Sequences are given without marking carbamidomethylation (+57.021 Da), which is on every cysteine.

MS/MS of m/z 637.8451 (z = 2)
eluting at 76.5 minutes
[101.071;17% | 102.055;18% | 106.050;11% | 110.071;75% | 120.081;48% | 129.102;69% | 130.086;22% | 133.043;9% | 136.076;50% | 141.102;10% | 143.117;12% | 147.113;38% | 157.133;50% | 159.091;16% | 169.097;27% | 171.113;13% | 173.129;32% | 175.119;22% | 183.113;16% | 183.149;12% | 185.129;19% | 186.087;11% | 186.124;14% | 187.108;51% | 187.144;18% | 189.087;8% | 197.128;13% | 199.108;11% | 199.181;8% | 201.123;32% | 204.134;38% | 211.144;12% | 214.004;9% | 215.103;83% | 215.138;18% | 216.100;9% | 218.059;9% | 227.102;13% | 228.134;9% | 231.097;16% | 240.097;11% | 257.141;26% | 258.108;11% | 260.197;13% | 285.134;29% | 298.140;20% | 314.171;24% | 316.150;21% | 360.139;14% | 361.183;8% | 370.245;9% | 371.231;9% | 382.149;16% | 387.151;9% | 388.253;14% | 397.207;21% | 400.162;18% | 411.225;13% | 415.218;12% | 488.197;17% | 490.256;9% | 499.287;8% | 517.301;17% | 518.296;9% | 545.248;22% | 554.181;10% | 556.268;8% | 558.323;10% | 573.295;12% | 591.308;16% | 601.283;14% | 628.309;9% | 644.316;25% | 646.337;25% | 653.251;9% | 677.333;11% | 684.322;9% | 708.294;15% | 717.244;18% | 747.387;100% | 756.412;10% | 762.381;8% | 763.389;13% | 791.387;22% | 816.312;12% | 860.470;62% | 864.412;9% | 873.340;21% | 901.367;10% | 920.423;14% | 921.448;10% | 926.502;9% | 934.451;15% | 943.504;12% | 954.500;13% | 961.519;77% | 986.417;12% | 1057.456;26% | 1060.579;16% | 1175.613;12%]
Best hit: VDVTLTEEQIK
Estimated confidence: 0.99
Mods: none
Formula: C55H95N13O21
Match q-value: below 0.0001
Observed mass: 1273.676 Da
Annotation: 147.113 [y1]; 260.197 [y2]; 388.253 [y3]; 517.301 [y4]; 646.337 [y5]; 747.387 [y6]; 860.470 [y7]; 961.519 [y8]; 1060.579 [y9]; 1175.613 [y10]; 215.103 [b2]; 314.171 [b3]; 415.218 [b4]; 129.102 [y1-H2O]; 130.086 [y1-NH3]; 370.245 [y3-H2O]; 371.231 [y3-NH3]; 499.287 [y4-H2O]; 943.504 [y8-H2O]; 397.207 [b4-H2O]; 187.108 [a2]; 298.140 [internal-DVT-H2O]; 316.150 [internal-DVT]; 360.139 [internal-TEE]; 387.151 [internal-EEQ]; 488.197 [internal-TEEQ]; 101.071 [immonium Q]; 102.055 [immonium E]

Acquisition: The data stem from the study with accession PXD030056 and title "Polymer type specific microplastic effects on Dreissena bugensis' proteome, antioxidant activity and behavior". Sample organism: Dreissena rostriformis bugensis. Experimental condition: material: digestive gland. Proteins were cut into peptides with trypsin. Which instrument? Q Exactive HF-X.